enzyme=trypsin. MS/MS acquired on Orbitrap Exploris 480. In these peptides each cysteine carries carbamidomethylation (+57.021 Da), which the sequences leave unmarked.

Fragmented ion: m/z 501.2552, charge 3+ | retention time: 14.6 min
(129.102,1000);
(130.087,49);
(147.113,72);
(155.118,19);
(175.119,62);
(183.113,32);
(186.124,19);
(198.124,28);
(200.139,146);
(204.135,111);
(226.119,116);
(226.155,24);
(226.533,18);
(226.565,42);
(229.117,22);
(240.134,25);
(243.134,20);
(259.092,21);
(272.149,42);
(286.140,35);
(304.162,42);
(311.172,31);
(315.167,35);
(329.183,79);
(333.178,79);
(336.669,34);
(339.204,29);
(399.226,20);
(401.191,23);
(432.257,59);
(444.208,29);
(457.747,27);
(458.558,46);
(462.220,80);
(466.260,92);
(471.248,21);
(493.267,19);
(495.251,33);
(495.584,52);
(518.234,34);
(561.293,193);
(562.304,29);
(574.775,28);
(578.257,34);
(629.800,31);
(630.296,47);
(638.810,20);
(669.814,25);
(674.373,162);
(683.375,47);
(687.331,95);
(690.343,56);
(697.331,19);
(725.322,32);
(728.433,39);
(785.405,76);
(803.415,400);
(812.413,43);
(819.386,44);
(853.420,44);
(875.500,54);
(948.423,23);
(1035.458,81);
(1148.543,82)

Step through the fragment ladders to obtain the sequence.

Taking the precursor at m/z 501.2552 with its charge of 3+, we get a neutral mass of 1500.744 Da.

y series, read from the C-terminus, beginning at water plus a proton (19.018):
y1 175.119: +156.101 = R
y2 304.162: +129.043 = E
y3 432.257: +128.095 = K
y5 690.343: +258.086 = possibly E + E
y6 819.386: +129.043 = E
y7 948.423: +129.037 = E
y8 1035.458: +87.035 = S
y9 1148.543: +113.085 = L/I
From the final y ion to the full peptide (MH+): 353.21 = a gap of unknown composition

For the b series, read from the N-terminus and start from a proton (1.007):
b2 226.155: +225.148 = maybe K + P; order not shown
b ion 683.375: +457.220 = a gap of unknown composition
b ion 812.413: +129.038 = E

Between the cleavages of b 226.155 and y 1148.543, by the precursor mass: 128.06 = Q

Sequence with mass gaps: [gap 225.148]QLSEE[gap 258.086]KER. Read L as L or I.

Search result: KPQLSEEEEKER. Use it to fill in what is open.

Gap 225.148 -> KP (225.148)
Gap 258.086 -> EE (258.085)
Total: 1500.742 Da calculated, 1500.744 Da from the precursor.

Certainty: secure
Fragment annotation: y_1 175.119 | b_2 226.155 | y_4-H2O 2+ 272.149 | y_2 304.162 | internal-QLS-H2O 311.172 | internal-QLS 329.183 | y_5-H2O 2+ 336.669 | internal-PQL 339.204 | y_6-H2O 2+ 401.191 | y_3 432.257 | y_11 3+ 458.558 | precursor-H2O 3+ 495.251 | precursor-NH3 3+ 495.584 | y_8 2+ 518.234 | y_9 2+ 574.775 | y_10-H2O 2+ 629.800 | y_10-NH3 2+ 630.296 | y_10 2+ 638.810 | b_6 683.375 | y_11 2+ 687.331 | y_5 690.343 | b_7 812.413 | y_6 819.386 | y_7 948.423 | y_8 1035.458 | y_9 1148.543